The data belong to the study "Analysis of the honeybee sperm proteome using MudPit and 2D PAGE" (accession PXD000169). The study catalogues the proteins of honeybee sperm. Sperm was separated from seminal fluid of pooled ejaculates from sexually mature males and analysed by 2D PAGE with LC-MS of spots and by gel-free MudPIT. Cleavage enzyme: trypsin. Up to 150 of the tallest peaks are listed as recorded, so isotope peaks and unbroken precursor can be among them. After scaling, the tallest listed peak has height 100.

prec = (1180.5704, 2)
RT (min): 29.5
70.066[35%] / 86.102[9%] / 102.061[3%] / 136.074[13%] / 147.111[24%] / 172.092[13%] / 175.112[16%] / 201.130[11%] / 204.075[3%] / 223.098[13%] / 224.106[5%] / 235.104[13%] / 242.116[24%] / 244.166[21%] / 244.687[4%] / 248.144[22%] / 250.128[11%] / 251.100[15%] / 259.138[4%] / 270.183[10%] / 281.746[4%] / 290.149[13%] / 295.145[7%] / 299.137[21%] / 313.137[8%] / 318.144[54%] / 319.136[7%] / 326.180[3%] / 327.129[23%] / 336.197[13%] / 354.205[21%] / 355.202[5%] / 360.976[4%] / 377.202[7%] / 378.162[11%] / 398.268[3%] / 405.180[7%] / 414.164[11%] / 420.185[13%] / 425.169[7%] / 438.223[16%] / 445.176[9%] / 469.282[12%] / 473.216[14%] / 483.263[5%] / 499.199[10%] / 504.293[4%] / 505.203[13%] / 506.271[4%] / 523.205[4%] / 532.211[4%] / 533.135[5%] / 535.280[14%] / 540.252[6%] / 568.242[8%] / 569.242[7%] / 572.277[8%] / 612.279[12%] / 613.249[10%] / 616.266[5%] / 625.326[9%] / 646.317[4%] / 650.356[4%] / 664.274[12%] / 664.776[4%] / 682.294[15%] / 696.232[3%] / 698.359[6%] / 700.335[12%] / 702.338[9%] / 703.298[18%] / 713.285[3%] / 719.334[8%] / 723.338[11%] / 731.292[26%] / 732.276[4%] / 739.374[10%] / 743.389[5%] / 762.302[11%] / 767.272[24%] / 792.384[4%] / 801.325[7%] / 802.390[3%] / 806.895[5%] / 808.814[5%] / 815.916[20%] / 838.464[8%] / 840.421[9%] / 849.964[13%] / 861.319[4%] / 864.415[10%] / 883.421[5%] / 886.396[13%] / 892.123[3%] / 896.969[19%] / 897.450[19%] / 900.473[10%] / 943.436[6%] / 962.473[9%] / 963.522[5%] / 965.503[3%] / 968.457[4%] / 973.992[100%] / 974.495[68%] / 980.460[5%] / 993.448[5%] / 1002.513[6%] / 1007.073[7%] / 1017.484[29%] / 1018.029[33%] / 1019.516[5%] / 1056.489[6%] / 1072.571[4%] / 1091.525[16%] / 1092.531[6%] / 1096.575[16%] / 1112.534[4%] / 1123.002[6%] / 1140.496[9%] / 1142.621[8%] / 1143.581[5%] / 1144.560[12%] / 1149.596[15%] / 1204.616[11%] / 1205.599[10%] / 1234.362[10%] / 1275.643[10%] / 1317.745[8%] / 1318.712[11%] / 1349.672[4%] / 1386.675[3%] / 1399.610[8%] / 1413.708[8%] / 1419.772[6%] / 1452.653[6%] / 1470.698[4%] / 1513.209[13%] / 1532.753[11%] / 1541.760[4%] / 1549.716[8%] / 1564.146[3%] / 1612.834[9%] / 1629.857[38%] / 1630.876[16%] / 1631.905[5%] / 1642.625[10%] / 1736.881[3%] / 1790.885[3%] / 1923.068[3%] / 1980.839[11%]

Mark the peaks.
147.111 = y1+, 244.166 = y2+, 535.280 = y4+, 792.384 = y6+, 962.473 = y8+, 1091.525 = y9+, 1204.616 = y10+, 1317.745 = y11+, 1532.753 = y13+, 1629.857 = y14+, 896.969 = y15++, 973.992 = y17++, 1017.484 = y18++, 327.129 = b2+, 414.164 = b3+, 568.242 = b5+, 731.292 = b6+, 354.205 = y3-H2O+, 355.202 = y3-NH3+, 646.317 = y5-NH3+, 650.356 = y11-H2O++, 1612.834 = y14-NH3+, 806.895 = y14-NH3++, 965.503 = y17-NH3++, 713.285 = b6-H2O+, 1452.653 = b13-NH3+, 299.137 = a2+, 703.298 = a6+, 224.106 = internal SPG-H2O, 242.116 = internal SPG, 318.144 = internal PGY, 405.180 = internal YSPG, 420.185 = internal QYQ, 70.066 = immonium P, 136.074 = immonium Y, 974.495 = y17++ 13C, 1092.531 = y9+ 13C, 1205.599 = y10+ 13C, 1630.876 = y14+ 13C, 1631.905 = y14+ 13C2

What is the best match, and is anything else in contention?
1. YYSPGYPNTLLEAVEQYQPK | 0.99

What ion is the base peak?
Identity of m/z 973.992: y17++ - the last 17 residues (PGYPNTLLEAVEQYQPK), charge 2+.

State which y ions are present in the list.
y1, y2, y4, y6, y8, y9, y10, y11, y13, y14, y15, y17 and y18.

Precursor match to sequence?
The calculated m/z equals 1180.5759; accordingly, the error equals -4.7 ppm.

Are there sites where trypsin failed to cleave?
No site was missed.